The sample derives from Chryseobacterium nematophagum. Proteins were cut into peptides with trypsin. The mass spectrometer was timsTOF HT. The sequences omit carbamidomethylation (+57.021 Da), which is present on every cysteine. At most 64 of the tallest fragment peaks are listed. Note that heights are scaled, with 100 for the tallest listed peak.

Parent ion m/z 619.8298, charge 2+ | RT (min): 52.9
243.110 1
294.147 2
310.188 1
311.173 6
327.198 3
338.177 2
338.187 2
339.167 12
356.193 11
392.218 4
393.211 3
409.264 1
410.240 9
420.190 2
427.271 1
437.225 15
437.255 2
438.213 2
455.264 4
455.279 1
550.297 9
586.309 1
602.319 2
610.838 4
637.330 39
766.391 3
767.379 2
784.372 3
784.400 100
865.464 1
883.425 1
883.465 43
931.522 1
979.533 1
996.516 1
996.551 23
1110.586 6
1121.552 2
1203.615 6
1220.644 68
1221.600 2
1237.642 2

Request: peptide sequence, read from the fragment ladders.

Charge 2+ and m/z 619.8298 put the neutral mass of the precursor at 1237.645 Da.

From the C-terminus, the y series, with water plus one proton (19.018) as its origin:
y(n) 550.297: +531.279 = a gap, left open
y(n) 637.330: +87.033 = S
y(n) 784.400: +147.070 = F
y(n) 883.465: +99.065 = V
y(n) 996.551: +113.086 = L/I
y(n) 1110.586: +114.035 = N
End of the y ladder to MH+: 128.07 = Q

We read the b series from the N-terminus, starting from a proton (1.007):
b2 243.110: +242.103 = a gap, perhaps N + Q
b3 356.193: +113.083 = L/I
b4 455.264: +99.071 = V

These singly charged ions give only part of the sequence: QNLVFS[gap 531.279]. L is written for L/I.

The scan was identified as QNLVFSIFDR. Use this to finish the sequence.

- IFDR: calculated 531.281, observed 531.279
Total: 1237.646 Da calculated, 1237.645 Da from the precursor.

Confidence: 99%
Annotated peaks:
243.110,b2
338.187,b3-H2O
339.167,b3-NH3
356.193,b3
420.190,y3-NH3
437.255,b4-H2O
455.264,b4
550.297,y4
637.330,y5
766.391,y6-H2O
767.379,y6-NH3
784.400,y6
865.464,y7-H2O
883.465,y7
979.533,y8-NH3
996.551,y8
1110.586,y9